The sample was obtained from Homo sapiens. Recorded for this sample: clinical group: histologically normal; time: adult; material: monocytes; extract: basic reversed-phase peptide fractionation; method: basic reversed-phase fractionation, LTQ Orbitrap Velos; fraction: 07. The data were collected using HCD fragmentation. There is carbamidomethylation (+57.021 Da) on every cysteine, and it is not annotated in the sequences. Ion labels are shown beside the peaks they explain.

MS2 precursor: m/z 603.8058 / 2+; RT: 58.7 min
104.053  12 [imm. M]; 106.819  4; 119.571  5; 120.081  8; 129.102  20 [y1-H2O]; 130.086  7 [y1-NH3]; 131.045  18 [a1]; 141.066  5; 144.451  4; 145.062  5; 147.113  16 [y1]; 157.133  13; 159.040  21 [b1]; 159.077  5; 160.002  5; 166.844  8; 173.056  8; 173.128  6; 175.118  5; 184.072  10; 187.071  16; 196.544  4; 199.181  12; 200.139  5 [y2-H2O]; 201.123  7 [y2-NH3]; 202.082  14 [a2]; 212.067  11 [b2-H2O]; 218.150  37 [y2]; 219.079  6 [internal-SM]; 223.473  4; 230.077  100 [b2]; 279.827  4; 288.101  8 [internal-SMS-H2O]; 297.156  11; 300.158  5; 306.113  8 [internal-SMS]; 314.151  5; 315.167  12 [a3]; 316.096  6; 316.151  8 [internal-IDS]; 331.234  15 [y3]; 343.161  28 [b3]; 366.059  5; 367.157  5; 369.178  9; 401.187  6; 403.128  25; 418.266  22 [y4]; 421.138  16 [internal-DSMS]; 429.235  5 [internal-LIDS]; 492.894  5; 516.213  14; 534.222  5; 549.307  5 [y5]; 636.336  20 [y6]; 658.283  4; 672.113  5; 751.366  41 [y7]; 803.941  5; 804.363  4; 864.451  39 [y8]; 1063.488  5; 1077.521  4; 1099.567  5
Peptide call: [Carbamyl]-DALIDSMSLAK
ID confidence: 99%
Mods: carbamylation on the N-terminus | Calculated mass: 1205.5962 Da | Error: +0.7 ppm | Intensity explained: 66% | Cleavages seen: 10 of 10 | Protein's organism: Homo sapiens | Measured neutral mass: 1205.597 Da